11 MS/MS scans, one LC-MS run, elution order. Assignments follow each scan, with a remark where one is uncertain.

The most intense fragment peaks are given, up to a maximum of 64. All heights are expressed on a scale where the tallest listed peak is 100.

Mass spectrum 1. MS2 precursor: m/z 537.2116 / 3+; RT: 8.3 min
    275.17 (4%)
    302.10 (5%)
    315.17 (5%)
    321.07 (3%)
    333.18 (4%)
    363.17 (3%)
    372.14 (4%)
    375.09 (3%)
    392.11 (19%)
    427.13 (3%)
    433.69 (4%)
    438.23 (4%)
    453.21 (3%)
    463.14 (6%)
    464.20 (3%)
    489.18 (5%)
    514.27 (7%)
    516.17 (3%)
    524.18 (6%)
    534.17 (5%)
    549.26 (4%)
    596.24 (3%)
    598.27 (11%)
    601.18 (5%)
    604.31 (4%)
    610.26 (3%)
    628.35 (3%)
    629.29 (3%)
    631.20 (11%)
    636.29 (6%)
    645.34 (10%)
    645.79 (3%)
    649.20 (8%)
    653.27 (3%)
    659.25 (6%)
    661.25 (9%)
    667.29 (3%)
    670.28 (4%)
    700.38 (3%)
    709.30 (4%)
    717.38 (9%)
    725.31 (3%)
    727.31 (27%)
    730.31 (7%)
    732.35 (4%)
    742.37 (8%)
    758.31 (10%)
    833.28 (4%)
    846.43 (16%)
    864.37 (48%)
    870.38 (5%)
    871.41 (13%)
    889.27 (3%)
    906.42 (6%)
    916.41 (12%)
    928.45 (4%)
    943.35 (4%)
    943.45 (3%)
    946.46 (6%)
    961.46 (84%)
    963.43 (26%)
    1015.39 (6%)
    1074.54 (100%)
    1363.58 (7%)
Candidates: no reliable match

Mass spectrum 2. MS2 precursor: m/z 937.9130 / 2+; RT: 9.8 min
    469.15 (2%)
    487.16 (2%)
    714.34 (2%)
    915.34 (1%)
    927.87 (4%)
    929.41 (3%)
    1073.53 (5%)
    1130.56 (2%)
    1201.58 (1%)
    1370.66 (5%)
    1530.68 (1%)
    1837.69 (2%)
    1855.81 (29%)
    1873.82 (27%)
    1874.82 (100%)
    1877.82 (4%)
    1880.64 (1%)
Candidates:
- (cam)-EGTC(cam)PEAPTDEC(cam)KPVK - 0.30
- E(cam)GTC(cam)PEAPTDEC(cam)KPVK - 0.10
Fragment assignments, taking the likeliest candidate:
    469.15 (2%) ?
    487.16 (2%) b4-18
    714.34 (2%) ?
    915.34 (1%) ?
    927.87 (4%) ?
    929.41 (3%) parent-17^2
    1073.53 (5%) y9
    1130.56 (2%) ?
    1201.58 (1%) ?
    1370.66 (5%) y12
    1530.68 (1%) y13
    1837.69 (2%) ?
    1855.81 (29%) ?
    1873.82 (27%) ?
    1874.82 (100%) parent
    1877.82 (4%) ?
    1880.64 (1%) ?

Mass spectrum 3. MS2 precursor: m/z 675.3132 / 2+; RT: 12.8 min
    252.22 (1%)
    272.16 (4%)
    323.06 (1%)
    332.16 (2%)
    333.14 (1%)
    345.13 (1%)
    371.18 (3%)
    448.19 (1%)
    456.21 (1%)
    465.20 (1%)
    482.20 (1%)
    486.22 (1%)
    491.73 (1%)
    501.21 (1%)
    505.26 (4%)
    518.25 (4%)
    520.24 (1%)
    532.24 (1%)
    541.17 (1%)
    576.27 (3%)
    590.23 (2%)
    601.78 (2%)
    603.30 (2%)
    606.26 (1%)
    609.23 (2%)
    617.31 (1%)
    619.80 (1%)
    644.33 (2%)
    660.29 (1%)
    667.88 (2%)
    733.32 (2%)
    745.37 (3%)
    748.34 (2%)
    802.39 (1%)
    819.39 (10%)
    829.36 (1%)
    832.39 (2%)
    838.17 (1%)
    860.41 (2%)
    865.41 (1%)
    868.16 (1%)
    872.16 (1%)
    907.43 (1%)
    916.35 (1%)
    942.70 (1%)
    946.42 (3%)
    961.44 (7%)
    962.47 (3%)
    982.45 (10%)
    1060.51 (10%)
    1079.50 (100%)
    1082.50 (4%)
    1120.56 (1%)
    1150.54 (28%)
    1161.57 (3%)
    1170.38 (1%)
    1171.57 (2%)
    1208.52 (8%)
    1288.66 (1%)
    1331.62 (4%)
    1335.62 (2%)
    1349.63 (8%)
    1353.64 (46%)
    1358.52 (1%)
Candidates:
- (cam)-MTVTDQVNC(cam)PK - 0.30
- M(cam)TVTDQVNC(cam)PK - 0.10
Fragment assignments, taking the likeliest candidate:
    252.22 (1%) ?
    272.16 (4%) ?
    323.06 (1%) ?
    332.16 (2%) ?
    333.14 (1%) ?
    345.13 (1%) ?
    371.18 (3%) b3-18
    448.19 (1%) ?
    456.21 (1%) ?
    465.20 (1%) ?
    482.20 (1%) ?
    486.22 (1%) ?
    491.73 (1%) ?
    501.21 (1%) y4-17
    505.26 (4%) ?
    518.25 (4%) y4
    520.24 (1%) ?
    532.24 (1%) ?
    541.17 (1%) ?
    576.27 (3%) ?
    590.23 (2%) ?
    601.78 (2%) ?
    603.30 (2%) ?
    606.26 (1%) ?
    609.23 (2%) ?
    617.31 (1%) y5
    619.80 (1%) ?
    644.33 (2%) ?
    660.29 (1%) ?
    667.88 (2%) ?
    733.32 (2%) b6
    745.37 (3%) y6
    748.34 (2%) ?
    802.39 (1%) ?
    819.39 (10%) ?
    829.36 (1%) ?
    832.39 (2%) b7
    838.17 (1%) ?
    860.41 (2%) y7
    865.41 (1%) ?
    868.16 (1%) ?
    872.16 (1%) ?
    907.43 (1%) ?
    916.35 (1%) ?
    942.70 (1%) ?
    946.42 (3%) b8
    961.44 (7%) y8
    962.47 (3%) ?
    982.45 (10%) ?
    1060.51 (10%) y9
    1079.50 (100%) ?
    1082.50 (4%) ?
    1120.56 (1%) ?
    1150.54 (28%) ?
    1161.57 (3%) y10
    1170.38 (1%) ?
    1171.57 (2%) ?
    1208.52 (8%) ?
    1288.66 (1%) ?
    1331.62 (4%) ?
    1335.62 (2%) ?
    1349.63 (8%) parent
    1353.64 (46%) ?
    1358.52 (1%) ?

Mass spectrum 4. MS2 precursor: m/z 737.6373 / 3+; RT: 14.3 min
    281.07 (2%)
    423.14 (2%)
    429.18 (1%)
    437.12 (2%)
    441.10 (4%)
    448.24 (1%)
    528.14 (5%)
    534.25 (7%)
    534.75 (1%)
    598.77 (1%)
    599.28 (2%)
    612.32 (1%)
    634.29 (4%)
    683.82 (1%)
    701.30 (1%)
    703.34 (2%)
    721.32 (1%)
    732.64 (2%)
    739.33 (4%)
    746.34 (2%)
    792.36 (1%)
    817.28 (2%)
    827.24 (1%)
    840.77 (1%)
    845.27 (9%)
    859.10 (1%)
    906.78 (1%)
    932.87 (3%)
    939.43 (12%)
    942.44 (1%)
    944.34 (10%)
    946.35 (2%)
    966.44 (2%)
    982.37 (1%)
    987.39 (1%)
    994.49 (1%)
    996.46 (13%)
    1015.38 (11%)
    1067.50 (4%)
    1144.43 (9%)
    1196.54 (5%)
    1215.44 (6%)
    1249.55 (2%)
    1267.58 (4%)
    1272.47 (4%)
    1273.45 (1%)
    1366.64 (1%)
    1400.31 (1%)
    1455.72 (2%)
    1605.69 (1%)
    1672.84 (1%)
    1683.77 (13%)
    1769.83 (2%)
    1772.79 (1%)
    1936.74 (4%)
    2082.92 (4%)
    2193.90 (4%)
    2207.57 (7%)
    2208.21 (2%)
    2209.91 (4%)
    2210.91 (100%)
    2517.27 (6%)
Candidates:
- C(pyrocam)HC(cam)SPGYVAEAGPPHC(cam)TAKE - 0.75
Fragment assignments:
    281.07 (2%) b2
    423.14 (2%) b7^2
    429.18 (1%) ?
    437.12 (2%) ?
    441.10 (4%) b3
    448.24 (1%) y4
    528.14 (5%) b4
    534.25 (7%) y10^2
    534.75 (1%) ?
    598.77 (1%) y11^2
    599.28 (2%) ?
    612.32 (1%) ?
    634.29 (4%) y12^2
    683.82 (1%) y13^2
    701.30 (1%) ?
    703.34 (2%) ?
    721.32 (1%) ?
    732.64 (2%) ?
    739.33 (4%) ?
    746.34 (2%) ?
    792.36 (1%) ?
    817.28 (2%) a7
    827.24 (1%) ?
    840.77 (1%) ?
    845.27 (9%) b7
    859.10 (1%) ?
    906.78 (1%) ?
    932.87 (3%) b17^2
    939.43 (12%) y8
    942.44 (1%) ?
    944.34 (10%) b8
    946.35 (2%) ?
    966.44 (2%) ?
    982.37 (1%) ?
    987.39 (1%) a9
    994.49 (1%) ?
    996.46 (13%) y9
    1015.38 (11%) b9
    1067.50 (4%) y10
    1144.43 (9%) b10
    1196.54 (5%) y11
    1215.44 (6%) b11
    1249.55 (2%) y12-18
    1267.58 (4%) y12
    1272.47 (4%) b12
    1273.45 (1%) ?
    1366.64 (1%) y13
    1400.31 (1%) ?
    1455.72 (2%) ?
    1605.69 (1%) ?
    1672.84 (1%) ?
    1683.77 (13%) y16
    1769.83 (2%) ?
    1772.79 (1%) ?
    1936.74 (4%) ?
    2082.92 (4%) ?
    2193.90 (4%) ?
    2207.57 (7%) ?
    2208.21 (2%) ?
    2209.91 (4%) ?
    2210.91 (100%) parent
    2517.27 (6%) ?

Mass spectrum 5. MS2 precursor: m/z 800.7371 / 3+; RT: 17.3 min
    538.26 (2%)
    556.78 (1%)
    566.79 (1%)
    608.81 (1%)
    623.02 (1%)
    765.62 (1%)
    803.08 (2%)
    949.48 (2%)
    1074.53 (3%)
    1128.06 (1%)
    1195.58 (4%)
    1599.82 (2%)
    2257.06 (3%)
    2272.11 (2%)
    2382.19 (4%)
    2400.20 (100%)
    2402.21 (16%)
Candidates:
- (cam)-GQPREPQVYTLPPSREEMTK - 0.25
- GQPRE(cam)PQVYTLPPSREEMTK - 0.05
Fragment assignments, taking the likeliest candidate:
    538.26 (2%) ?
    556.78 (1%) b9^2
    566.79 (1%) ?
    608.81 (1%) ?
    623.02 (1%) ?
    765.62 (1%) ?
    803.08 (2%) ?
    949.48 (2%) b8
    1074.53 (3%) y9
    1128.06 (1%) ?
    1195.58 (4%) b10-18
    1599.82 (2%) ?
    2257.06 (3%) ?
    2272.11 (2%) ?
    2382.19 (4%) ?
    2400.20 (100%) parent
    2402.21 (16%) ?

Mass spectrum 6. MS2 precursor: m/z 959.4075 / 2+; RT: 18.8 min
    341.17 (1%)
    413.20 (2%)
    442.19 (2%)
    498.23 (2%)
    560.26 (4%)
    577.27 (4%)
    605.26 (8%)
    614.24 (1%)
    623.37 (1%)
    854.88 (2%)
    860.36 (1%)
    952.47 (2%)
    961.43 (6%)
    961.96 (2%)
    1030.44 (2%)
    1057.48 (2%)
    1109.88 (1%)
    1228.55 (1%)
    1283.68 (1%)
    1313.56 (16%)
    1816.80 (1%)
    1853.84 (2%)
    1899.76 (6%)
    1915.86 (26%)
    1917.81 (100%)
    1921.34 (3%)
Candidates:
- TPENYPN(deam)AGLTM(ox)NYC(cam)R - 0.75
- TPENYPNAGLTM(ox)N(deam)YC(cam)R - 0.05
Fragment assignments, taking the likeliest candidate:
    341.17 (1%) ?
    413.20 (2%) ?
    442.19 (2%) b4
    498.23 (2%) ?
    560.26 (4%) ?
    577.27 (4%) ?
    605.26 (8%) b5
    614.24 (1%) ?
    623.37 (1%) ?
    854.88 (2%) ?
    860.36 (1%) y14^2
    952.47 (2%) ?
    961.43 (6%) ?
    961.96 (2%) ?
    1030.44 (2%) y8
    1057.48 (2%) ?
    1109.88 (1%) ?
    1228.55 (1%) ?
    1283.68 (1%) ?
    1313.56 (16%) y11
    1816.80 (1%) ?
    1853.84 (2%) ?
    1899.76 (6%) ?
    1915.86 (26%) ?
    1917.81 (100%) parent
    1921.34 (3%) ?

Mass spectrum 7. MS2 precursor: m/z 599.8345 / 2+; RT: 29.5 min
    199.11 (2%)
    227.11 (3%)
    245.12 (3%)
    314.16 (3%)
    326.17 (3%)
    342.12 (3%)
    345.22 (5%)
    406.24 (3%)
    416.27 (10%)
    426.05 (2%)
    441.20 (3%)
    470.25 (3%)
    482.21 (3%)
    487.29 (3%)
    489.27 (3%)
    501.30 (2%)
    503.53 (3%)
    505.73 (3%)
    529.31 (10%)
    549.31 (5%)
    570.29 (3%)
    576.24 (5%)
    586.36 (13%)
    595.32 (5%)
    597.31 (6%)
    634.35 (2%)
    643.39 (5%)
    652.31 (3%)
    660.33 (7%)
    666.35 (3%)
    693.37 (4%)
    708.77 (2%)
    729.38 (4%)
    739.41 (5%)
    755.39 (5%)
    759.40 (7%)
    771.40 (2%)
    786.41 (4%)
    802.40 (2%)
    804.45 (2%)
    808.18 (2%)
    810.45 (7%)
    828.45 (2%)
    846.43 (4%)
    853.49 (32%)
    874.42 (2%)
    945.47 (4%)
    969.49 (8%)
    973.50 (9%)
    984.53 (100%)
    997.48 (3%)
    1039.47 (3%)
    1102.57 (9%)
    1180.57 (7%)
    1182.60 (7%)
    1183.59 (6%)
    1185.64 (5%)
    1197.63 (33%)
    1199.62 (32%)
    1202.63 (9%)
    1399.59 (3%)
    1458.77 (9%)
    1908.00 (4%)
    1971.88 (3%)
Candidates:
- TLMN(-nh3)LGGLAVAR - 0.70
Fragment assignments:
    199.11 (2%) ?
    227.11 (3%) ?
    245.12 (3%) ?
    314.16 (3%) ?
    326.17 (3%) ?
    342.12 (3%) ?
    345.22 (5%) ?
    406.24 (3%) ?
    416.27 (10%) y4
    426.05 (2%) ?
    441.20 (3%) ?
    470.25 (3%) ?
    482.21 (3%) ?
    487.29 (3%) ?
    489.27 (3%) ?
    501.30 (2%) ?
    503.53 (3%) ?
    505.73 (3%) ?
    529.31 (10%) ?
    549.31 (5%) y11^2
    570.29 (3%) ?
    576.24 (5%) ?
    586.36 (13%) y6
    595.32 (5%) ?
    597.31 (6%) ?
    634.35 (2%) ?
    643.39 (5%) y7
    652.31 (3%) b7-18
    660.33 (7%) ?
    666.35 (3%) ?
    693.37 (4%) ?
    708.77 (2%) ?
    729.38 (4%) ?
    739.41 (5%) ?
    755.39 (5%) ?
    759.40 (7%) ?
    771.40 (2%) ?
    786.41 (4%) ?
    802.40 (2%) ?
    804.45 (2%) ?
    808.18 (2%) ?
    810.45 (7%) ?
    828.45 (2%) ?
    846.43 (4%) ?
    853.49 (32%) y9
    874.42 (2%) ?
    945.47 (4%) ?
    969.49 (8%) ?
    973.50 (9%) ?
    984.53 (100%) y10
    997.48 (3%) ?
    1039.47 (3%) ?
    1102.57 (9%) ?
    1180.57 (7%) ?
    1182.60 (7%) ?
    1183.59 (6%) ?
    1185.64 (5%) ?
    1197.63 (33%) ?
    1199.62 (32%) ?
    1202.63 (9%) ?
    1399.59 (3%) ?
    1458.77 (9%) ?
    1908.00 (4%) ?
    1971.88 (3%) ?

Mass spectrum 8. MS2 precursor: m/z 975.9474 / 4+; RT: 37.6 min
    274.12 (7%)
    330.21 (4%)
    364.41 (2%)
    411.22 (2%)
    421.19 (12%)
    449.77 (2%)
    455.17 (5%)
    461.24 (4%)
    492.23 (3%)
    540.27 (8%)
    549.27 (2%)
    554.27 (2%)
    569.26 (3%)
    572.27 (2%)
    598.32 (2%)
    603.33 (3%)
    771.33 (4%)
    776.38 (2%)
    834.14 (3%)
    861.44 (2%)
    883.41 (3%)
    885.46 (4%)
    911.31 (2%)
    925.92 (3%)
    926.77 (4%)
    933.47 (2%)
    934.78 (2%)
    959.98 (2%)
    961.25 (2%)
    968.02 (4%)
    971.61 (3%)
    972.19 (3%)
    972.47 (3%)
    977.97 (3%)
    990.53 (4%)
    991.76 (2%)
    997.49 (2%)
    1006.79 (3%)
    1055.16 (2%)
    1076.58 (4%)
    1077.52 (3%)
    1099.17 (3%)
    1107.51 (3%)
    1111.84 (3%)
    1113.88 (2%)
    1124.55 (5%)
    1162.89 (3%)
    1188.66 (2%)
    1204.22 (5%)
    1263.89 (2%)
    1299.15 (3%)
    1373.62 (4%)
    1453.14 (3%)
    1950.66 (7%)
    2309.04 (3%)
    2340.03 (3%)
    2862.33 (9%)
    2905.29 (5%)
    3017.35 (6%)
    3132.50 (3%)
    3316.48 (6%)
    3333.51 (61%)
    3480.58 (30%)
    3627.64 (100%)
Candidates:
- LC(cam)FFPFVEN(deam)GHSESSGQTHLEGDTVQIIC(cam)NTGYR - 0.55
Fragment assignments:
    274.12 (7%) b2
    330.21 (4%) ?
    364.41 (2%) ?
    411.22 (2%) ?
    421.19 (12%) b3
    449.77 (2%) ?
    455.17 (5%) int C(cam)FF
    461.24 (4%) ?
    492.23 (3%) ?
    540.27 (8%) ?
    549.27 (2%) ?
    554.27 (2%) y9-17^2
    569.26 (3%) ?
    572.27 (2%) ?
    598.32 (2%) ?
    603.33 (3%) ?
    771.33 (4%) ?
    776.38 (2%) ?
    834.14 (3%) ?
    861.44 (2%) ?
    883.41 (3%) y7
    885.46 (4%) ?
    911.31 (2%) ?
    925.92 (3%) ?
    926.77 (4%) ?
    933.47 (2%) ?
    934.78 (2%) ?
    959.98 (2%) ?
    961.25 (2%) ?
    968.02 (4%) ?
    971.61 (3%) ?
    972.19 (3%) ?
    972.47 (3%) ?
    977.97 (3%) ?
    990.53 (4%) ?
    991.76 (2%) ?
    997.49 (2%) ?
    1006.79 (3%) b27^3
    1055.16 (2%) ?
    1076.58 (4%) ?
    1077.52 (3%) ?
    1099.17 (3%) ?
    1107.51 (3%) y9-17
    1111.84 (3%) y30^3
    1113.88 (2%) ?
    1124.55 (5%) y9
    1162.89 (3%) ?
    1188.66 (2%) ?
    1204.22 (5%) ?
    1263.89 (2%) ?
    1299.15 (3%) ?
    1373.62 (4%) y25^2
    1453.14 (3%) b26^2
    1950.66 (7%) ?
    2309.04 (3%) ?
    2340.03 (3%) ?
    2862.33 (9%) ?
    2905.29 (5%) b26
    3017.35 (6%) ?
    3132.50 (3%) ?
    3316.48 (6%) y30-17
    3333.51 (61%) y30
    3480.58 (30%) y31
    3627.64 (100%) y32

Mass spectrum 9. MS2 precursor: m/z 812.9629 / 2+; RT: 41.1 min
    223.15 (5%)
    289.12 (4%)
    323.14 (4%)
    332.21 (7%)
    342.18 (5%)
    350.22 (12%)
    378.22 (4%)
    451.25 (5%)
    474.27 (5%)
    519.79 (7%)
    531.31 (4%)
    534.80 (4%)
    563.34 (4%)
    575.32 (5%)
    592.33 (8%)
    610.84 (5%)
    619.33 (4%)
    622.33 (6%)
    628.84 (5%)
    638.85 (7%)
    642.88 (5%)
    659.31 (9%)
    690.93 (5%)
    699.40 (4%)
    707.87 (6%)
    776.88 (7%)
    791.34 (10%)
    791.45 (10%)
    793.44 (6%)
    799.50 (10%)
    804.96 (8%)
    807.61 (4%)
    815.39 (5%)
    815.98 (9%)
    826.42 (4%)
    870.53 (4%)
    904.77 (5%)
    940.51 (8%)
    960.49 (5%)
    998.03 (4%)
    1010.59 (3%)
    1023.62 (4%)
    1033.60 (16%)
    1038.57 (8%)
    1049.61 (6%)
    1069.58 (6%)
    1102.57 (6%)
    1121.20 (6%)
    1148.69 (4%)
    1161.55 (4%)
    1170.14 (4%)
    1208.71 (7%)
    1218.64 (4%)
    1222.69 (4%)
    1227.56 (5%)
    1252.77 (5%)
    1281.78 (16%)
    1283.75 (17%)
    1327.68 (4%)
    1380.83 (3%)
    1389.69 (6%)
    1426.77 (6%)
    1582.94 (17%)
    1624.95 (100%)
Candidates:
- (carb)-GLQHLYALVLVNNK - 0.35
Fragment assignments:
    223.15 (5%) ?
    289.12 (4%) ?
    323.14 (4%) ?
    332.21 (7%) ?
    342.18 (5%) b3
    350.22 (12%) ?
    378.22 (4%) ?
    451.25 (5%) ?
    474.27 (5%) y4
    519.79 (7%) b9^2
    531.31 (4%) ?
    534.80 (4%) ?
    563.34 (4%) ?
    575.32 (5%) ?
    592.33 (8%) b5
    610.84 (5%) ?
    619.33 (4%) ?
    622.33 (6%) ?
    628.84 (5%) ?
    638.85 (7%) ?
    642.88 (5%) ?
    659.31 (9%) ?
    690.93 (5%) ?
    699.40 (4%) ?
    707.87 (6%) ?
    776.88 (7%) ?
    791.34 (10%) ?
    791.45 (10%) ?
    793.44 (6%) ?
    799.50 (10%) y7
    804.96 (8%) ?
    807.61 (4%) ?
    815.39 (5%) ?
    815.98 (9%) ?
    826.42 (4%) b7
    870.53 (4%) y8
    904.77 (5%) ?
    940.51 (8%) ?
    960.49 (5%) ?
    998.03 (4%) ?
    1010.59 (3%) ?
    1023.62 (4%) ?
    1033.60 (16%) y9
    1038.57 (8%) b9
    1049.61 (6%) ?
    1069.58 (6%) ?
    1102.57 (6%) ?
    1121.20 (6%) ?
    1148.69 (4%) ?
    1161.55 (4%) ?
    1170.14 (4%) ?
    1208.71 (7%) ?
    1218.64 (4%) ?
    1222.69 (4%) ?
    1227.56 (5%) ?
    1252.77 (5%) ?
    1281.78 (16%) ?
    1283.75 (17%) y11
    1327.68 (4%) ?
    1380.83 (3%) ?
    1389.69 (6%) ?
    1426.77 (6%) ?
    1582.94 (17%) ?
    1624.95 (100%) ?

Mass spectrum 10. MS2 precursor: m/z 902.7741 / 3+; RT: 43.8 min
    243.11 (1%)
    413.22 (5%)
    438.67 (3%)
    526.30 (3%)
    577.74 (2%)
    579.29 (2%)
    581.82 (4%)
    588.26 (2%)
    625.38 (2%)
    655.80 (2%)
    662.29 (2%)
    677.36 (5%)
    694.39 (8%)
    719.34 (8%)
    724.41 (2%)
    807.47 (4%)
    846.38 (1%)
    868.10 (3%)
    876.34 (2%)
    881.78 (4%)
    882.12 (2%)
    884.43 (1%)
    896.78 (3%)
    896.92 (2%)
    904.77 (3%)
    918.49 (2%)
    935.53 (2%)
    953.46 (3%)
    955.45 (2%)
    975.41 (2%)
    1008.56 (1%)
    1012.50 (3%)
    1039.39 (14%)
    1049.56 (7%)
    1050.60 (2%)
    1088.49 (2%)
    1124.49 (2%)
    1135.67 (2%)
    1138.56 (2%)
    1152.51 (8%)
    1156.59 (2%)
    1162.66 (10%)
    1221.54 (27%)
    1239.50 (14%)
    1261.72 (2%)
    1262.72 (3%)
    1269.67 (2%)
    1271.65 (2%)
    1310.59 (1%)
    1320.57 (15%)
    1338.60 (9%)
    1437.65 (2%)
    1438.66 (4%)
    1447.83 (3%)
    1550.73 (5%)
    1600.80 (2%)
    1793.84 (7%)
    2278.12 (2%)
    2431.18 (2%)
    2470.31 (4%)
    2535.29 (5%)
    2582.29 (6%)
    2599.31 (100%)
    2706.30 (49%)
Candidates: no confident match

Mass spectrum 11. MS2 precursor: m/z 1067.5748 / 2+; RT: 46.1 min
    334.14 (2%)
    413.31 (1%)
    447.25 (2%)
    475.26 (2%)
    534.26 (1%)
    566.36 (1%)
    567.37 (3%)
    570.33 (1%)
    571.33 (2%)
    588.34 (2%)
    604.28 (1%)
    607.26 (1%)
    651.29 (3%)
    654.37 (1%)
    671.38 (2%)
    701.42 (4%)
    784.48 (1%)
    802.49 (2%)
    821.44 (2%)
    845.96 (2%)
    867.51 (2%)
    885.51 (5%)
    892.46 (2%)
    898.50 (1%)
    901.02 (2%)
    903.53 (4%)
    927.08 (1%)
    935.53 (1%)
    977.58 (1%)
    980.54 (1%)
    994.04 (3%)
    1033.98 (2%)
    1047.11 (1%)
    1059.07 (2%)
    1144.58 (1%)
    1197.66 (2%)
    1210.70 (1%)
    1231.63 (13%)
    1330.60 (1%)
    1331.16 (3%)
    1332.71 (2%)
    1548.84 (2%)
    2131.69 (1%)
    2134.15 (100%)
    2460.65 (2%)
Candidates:
- LPYTIITTPPLKDFSLWE - 0.99
Fragment assignments:
    334.14 (2%) y2
    413.31 (1%) ?
    447.25 (2%) ?
    475.26 (2%) b4
    534.26 (1%) y4
    566.36 (1%) ?
    567.37 (3%) ?
    570.33 (1%) b5-18
    571.33 (2%) ?
    588.34 (2%) b5
    604.28 (1%) ?
    607.26 (1%) ?
    651.29 (3%) ?
    654.37 (1%) ?
    671.38 (2%) ?
    701.42 (4%) b6
    784.48 (1%) ?
    802.49 (2%) ?
    821.44 (2%) y14-18^2
    845.96 (2%) ?
    867.51 (2%) ?
    885.51 (5%) b8-18
    892.46 (2%) ?
    898.50 (1%) ?
    901.02 (2%) b16^2
    903.53 (4%) b8
    927.08 (1%) ?
    935.53 (1%) ?
    977.58 (1%) ?
    980.54 (1%) ?
    994.04 (3%) b17^2
    1033.98 (2%) ?
    1047.11 (1%) ?
    1059.07 (2%) parent-17^2
    1144.58 (1%) ?
    1197.66 (2%) ?
    1210.70 (1%) b11
    1231.63 (13%) y10
    1330.60 (1%) ?
    1331.16 (3%) ?
    1332.71 (2%) y11
    1548.84 (2%) ?
    2131.69 (1%) ?
    2134.15 (100%) parent
    2460.65 (2%) ?

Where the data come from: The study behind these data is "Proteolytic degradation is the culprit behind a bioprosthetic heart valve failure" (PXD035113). Organism: Homo sapiens. The study asks which factors drive structural valve deterioration of bioprosthetic heart valves fixed with ethylene glycol diglycidyl ether (EGDE) instead of glutaraldehyde. Proteomes of EGDE-treated bioprosthetic valves explanted because of structural valve deterioration were compared with native aortic valves excised for calcific aortic valve disease. Enzymatic digestion was performed using trypsin. Measurements were performed with maXis as the instrument.